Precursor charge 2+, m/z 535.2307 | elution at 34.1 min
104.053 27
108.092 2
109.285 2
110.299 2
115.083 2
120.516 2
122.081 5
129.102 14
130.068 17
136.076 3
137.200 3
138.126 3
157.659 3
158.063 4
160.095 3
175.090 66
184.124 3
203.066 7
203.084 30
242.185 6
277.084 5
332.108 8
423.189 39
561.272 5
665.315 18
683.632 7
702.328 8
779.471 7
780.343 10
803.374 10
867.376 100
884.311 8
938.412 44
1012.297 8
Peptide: MASDELKEM(+15.99)
Reliability: very high
Runners-up: none
PTMs: oxidation on M9; Mass error: +0.1 ppm; Bond coverage: 5 of 8; Taxon: Homo sapiens; Order not shown by the fragments: E5-L6, K7-M9
Assignments:
104.053 27 imm(M)
108.092 2 unassigned
109.285 2 unassigned
110.299 2 unassigned
115.083 2 unassigned
120.516 2 unassigned
122.081 5 unassigned
129.102 14 unassigned
130.068 17 unassigned
136.076 3 unassigned
137.200 3 unassigned
138.126 3 unassigned
157.659 3 unassigned
158.063 4 unassigned
160.095 3 unassigned
175.090 66 a2
184.124 3 unassigned
203.066 7 internal-SD
203.084 30 b2
242.185 6 internal-LK
277.084 5 y2-H2O
332.108 8 internal-SDE
423.189 39 y3
561.272 5 unassigned
665.315 18 y5
683.632 7 unassigned
702.328 8 unassigned
779.471 7 unassigned
780.343 10 y6
803.374 10 y7-CH4SO
867.376 100 y7
884.311 8 unassigned
938.412 44 y8
1012.297 8 unassigned

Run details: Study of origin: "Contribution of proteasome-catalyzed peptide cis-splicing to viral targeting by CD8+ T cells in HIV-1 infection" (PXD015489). The sample was obtained from Homo sapiens. Sample conditions: strain: CD4.221 HLA-C*03:03 transfectant; material: B cell line cells; treatment: HIV-1 NL4-3 infection; extract: HLA class I-bound peptides (W6/32 immunoprecipitation). Data were acquired on peptides that had not been treated with a protease. Acquired on Orbitrap Fusion Lumos.